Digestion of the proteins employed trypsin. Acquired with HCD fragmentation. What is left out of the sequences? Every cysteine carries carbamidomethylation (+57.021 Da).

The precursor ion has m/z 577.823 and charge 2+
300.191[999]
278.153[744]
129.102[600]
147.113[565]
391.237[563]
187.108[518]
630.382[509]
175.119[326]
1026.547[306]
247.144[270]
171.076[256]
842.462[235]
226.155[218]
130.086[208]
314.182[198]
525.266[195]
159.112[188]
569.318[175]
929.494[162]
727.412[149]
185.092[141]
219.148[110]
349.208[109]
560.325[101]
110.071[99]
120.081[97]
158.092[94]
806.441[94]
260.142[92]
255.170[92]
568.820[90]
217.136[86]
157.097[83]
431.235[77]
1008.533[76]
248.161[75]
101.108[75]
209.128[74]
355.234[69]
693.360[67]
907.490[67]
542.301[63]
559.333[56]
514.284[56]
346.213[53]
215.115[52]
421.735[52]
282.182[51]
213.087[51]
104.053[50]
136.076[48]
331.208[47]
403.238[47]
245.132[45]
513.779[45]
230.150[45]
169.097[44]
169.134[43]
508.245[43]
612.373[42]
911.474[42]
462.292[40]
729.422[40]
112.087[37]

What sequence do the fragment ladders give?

Neutral precursor mass: 1153.631 Da, from m/z 577.823 at charge 2+.

Series: y; read from: C-terminus; start: water plus a proton (19.018):
y1 147.113: +128.095 = K
y2 248.161: +101.048 = T
y3 349.208: +101.047 = T
y4 462.292: +113.084 = L/I
y6 630.382: +168.090 = possibly A + P
y8 842.462: +212.080 = possibly D + P
y9 929.494: +87.032 = S
y10 1026.547: +97.053 = P
Subtracting the last y ion from MH+: 128.09 = K

b-ion series, N-terminus onward, starting at 1.007 (a proton):
b2 226.155: +225.148 = possibly K + P
b 525.266: +299.111 = residues left unassigned
b 693.360: +168.094 = possibly A + P
b 806.441: +113.081 = L/I
b 907.490: +101.049 = T
b 1008.533: +101.043 = T
Subtract the last b ion from the whole peptide (MH+, less water): 128.10 = K

These steps get as far as KPS[212.080][168.094]LTTK, leaving the gaps open. L stands for leucine or isoleucine, which have the same mass.

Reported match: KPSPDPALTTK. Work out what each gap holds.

212.080 = PD (calculated 212.080)
168.094 = PA (calculated 168.090)
Calculated mass 1153.634 Da; observed 1153.631 Da.

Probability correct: 0.99
Fragment matches: 147.113 = y1+ +K; 248.161 = y2+ +T; 349.208 = y3+ +T; 462.292 = y4+ +L; 630.382 = y6+ +PA; 842.462 = y8+ +PD; 421.735 = y8++; 929.494 = y9+ +S; 1026.547 = y10+ +P; 513.779 = y10++; 226.155 = b2+ +KP; 525.266 = b5+ +SPD; 693.360 = b7+ +PA; 806.441 = b8+ +L; 907.490 = b9+ +T; 1008.533 = b10+ +T; 129.102 = y1-H2O+; 130.086 = y1-NH3+; 230.150 = y2-H2O+; 612.373 = y6-H2O+; 209.128 = b2-NH3+; 508.245 = b5-NH3+; 101.108 = a1+; 568.820 = parent-H2O++; 282.182 = internal PAL; 514.284 = y10++ iso1